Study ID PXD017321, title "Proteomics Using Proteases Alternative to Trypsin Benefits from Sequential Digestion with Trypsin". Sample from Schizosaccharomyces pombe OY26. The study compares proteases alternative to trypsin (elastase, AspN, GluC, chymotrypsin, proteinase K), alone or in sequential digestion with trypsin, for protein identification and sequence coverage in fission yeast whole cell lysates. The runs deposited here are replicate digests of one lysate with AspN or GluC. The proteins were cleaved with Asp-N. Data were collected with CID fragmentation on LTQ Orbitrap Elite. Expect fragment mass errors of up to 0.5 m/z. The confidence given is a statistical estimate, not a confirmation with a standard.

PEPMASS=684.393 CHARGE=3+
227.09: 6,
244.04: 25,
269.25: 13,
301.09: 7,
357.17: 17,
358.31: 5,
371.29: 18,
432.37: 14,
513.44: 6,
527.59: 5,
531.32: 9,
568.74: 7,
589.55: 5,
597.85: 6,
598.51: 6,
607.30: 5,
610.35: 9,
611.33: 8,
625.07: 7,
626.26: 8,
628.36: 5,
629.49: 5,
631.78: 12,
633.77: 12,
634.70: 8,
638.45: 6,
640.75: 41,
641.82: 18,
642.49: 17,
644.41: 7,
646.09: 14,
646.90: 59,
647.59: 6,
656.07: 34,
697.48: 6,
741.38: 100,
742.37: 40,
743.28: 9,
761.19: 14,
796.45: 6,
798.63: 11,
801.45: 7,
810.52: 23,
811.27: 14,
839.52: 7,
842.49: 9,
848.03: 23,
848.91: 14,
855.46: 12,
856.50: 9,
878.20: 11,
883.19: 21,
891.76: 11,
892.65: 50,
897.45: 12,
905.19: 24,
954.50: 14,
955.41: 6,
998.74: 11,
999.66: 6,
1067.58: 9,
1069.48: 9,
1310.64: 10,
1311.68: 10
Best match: DQIVKRELATGVPIVYHL, probability 0.99
Modified residues: none | Theoretical neutral mass: 2050.1575 Da | Intensity explained: 56% | Cleavages seen: 12 of 17 | Source protein: Phosphoglycerate mutase (gpm1, P36623) | Protein positions: 180-197 | Protein's organism: Schizosaccharomyces pombe | Order not shown by the fragments: K5-L8, A9-T10, G11-V12
What each peak is: 269.25 y2 | 531.32 y4 | 644.41 y5 | 741.38 y6 | 897.45 y8 | 1069.48 y10 | 798.63 y14(2+) | 848.03 y15(2+) | 646.09 y17(3+) | 244.04 b2 | 357.17 b3 | 1310.64 b12 | 656.07 b12(2+) | 761.19 b14(2+) | 810.52 b15(2+) | 640.75 b17(3+) | 626.26 y5-H2O | 227.09 b2-NH3 | 568.74 b10-H2O(2+) | 646.90 b12-H2O(2+) | 801.45 b15-H2O(2+) | 883.19 b16-H2O(2+) | 954.50 a8 | 358.31 b3 isotope | 742.37 y6 isotope